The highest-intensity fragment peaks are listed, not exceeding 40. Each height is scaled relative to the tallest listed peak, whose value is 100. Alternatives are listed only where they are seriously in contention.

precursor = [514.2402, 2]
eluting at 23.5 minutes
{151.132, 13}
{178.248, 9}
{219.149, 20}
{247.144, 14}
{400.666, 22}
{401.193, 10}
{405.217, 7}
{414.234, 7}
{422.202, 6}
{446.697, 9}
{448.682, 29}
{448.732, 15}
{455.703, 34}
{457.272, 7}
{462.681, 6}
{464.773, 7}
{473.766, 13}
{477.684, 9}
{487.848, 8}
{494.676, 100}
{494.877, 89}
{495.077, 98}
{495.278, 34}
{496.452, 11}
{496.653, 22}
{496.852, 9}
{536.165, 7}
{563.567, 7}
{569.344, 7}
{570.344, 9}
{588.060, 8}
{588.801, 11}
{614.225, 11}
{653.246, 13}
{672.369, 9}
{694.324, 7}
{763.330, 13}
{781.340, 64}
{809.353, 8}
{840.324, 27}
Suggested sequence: FVKDGM[Oxidation]DTV, probability 0.99
Molecular formula: C44H70N10O16S; Calculated monoisotopic mass: 1026.4692 Da; Mass error: -3.3 ppm; Bonds covered: 5 of 8; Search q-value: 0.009; Precursor neutral mass: 1026.466 Da; Residues the ladder does not order: F1-V2, D4-M6
Labelled peaks: y6 (653.246), y7 (781.340), b2 (247.144), b6 (694.324), b7 (809.353), b8(2+) (455.703), y7-H2O (763.330), b8-H2O(2+) (446.697), a2 (219.149)

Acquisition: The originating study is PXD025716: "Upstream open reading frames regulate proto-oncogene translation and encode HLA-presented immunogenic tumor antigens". Source organism: Homo sapiens. The sample: material: CD34-enriched hematopoietic progenitor cells from mobilized blood; clinical group: benign (no hematological malignancy); extract: HLA class I peptides (W6/32 immunoaffinity); method: nano-LC-MS/MS, Orbitrap Fusion Lumos, CID, positive. Prep note: protease digestion skipped. Precursors were fragmented using CID.